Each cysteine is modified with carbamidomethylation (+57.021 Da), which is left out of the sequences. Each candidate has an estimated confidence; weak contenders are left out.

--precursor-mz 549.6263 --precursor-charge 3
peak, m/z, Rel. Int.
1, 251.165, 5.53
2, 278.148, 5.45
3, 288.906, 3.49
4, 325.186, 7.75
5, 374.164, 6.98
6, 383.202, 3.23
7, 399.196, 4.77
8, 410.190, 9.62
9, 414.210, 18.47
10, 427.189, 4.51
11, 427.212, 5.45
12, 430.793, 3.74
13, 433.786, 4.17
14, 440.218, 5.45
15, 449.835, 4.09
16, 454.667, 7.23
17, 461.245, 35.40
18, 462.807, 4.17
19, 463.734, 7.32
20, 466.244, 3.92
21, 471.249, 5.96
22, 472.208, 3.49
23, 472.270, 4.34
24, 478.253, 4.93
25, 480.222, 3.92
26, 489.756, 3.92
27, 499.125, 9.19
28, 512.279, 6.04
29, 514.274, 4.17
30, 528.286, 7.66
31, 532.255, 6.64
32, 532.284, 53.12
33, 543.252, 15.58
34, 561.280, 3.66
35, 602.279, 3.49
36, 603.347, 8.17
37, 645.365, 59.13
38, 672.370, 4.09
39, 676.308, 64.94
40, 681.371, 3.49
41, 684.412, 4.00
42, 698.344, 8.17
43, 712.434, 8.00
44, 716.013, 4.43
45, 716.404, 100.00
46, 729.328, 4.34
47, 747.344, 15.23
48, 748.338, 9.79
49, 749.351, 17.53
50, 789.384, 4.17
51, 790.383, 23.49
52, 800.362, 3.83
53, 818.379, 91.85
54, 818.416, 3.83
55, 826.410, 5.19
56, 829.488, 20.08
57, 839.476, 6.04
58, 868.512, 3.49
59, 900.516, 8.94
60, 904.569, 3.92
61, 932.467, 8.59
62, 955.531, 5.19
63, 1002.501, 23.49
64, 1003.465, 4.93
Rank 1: RAADFDAALALANATR
Confidence: confident, 99%
Mods: none | Elemental formula: C70H115N23O23 | Calculated monoisotopic mass: 1645.8536 Da | Precursor mass error: +2.1 ppm | Cleavages seen: 9 of 15 | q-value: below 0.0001 | Source protein: N-succinylglutamate 5-semialdehyde dehydrogenase 1 (astD1, Q9AAL5) | Location: 373-388 | Protein's organism: Caulobacter vibrioides | Neutral mass: 1645.857 Da | Order not fixed by the main ion series: R1-D4, N13-R16
Peak annotations: 461.25 (y4), 532.28 (y5), 645.37 (y6), 716.40 (y7), 829.49 (y8), 900.52 (y9), 414.21 (b4), 561.28 (b5), 676.31 (b6), 747.34 (b7), 818.38 (b8), 466.24 (b9++), 1002.50 (b10), 514.27 (y5-H2O), 729.33 (b7-H2O), 800.36 (b8-H2O), 790.38 (a8)

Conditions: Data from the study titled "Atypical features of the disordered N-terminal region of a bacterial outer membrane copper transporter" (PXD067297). The sample comes from Caulobacter vibrioides NA1000. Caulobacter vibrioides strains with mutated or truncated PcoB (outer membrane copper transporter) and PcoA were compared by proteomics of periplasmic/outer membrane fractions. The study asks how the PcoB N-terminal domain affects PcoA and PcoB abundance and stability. Sample details: strain: NA1000; medium: PYE. Enzyme used for proteolysis: trypsin. Data acquired on timsTOF Pro.